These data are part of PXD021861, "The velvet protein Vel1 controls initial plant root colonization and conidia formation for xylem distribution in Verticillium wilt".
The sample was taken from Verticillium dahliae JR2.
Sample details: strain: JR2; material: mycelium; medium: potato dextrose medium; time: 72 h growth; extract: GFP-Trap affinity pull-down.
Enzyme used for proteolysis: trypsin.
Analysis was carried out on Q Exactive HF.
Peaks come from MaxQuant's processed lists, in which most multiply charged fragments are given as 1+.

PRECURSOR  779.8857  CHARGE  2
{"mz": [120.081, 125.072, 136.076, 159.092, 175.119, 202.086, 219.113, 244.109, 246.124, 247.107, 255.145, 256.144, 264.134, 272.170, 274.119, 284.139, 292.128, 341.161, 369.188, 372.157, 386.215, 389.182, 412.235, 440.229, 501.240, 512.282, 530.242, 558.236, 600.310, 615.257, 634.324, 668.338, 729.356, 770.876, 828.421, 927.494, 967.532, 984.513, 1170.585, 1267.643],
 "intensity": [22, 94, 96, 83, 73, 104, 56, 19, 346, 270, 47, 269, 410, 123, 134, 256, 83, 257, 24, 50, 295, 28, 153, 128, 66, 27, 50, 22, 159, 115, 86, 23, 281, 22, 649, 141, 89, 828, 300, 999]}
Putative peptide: QYPWGVVEVDNPR
Certainty: 0.99
Alternative assignments: none found
Mods: none | Theoretical neutral mass: 1557.7576 Da | Backbone bonds with an ion: 11 of 12 | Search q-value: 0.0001 | Order taken from the database: Q1-Y2
Peak identities:
- y1, 175.119
- y2, 272.170
- y3, 386.215
- y4, 501.240
- y5, 600.310
- y6, 729.356
- y7, 828.421
- y8, 927.494
- y9, 984.513
- y10, 1170.585
- y11, 1267.643
- y11 2+, 634.324
- b2, 292.128
- b3, 389.182
- y2-NH3, 255.145
- y3-NH3, 369.188
- b2-H2O, 274.119
- b3-NH3, 372.157
- b4-NH3, 558.236
- b5-NH3, 615.257
- a2, 264.134
- p-H2O 2+, 770.876
- internal WG, 244.109
- internal PW-CO, 256.144
- internal PW, 284.139
- internal PWG, 341.161
- internal PWGV, 440.229
- internal PWGVVE, 668.338
- imm Y, 136.076
- imm W, 159.092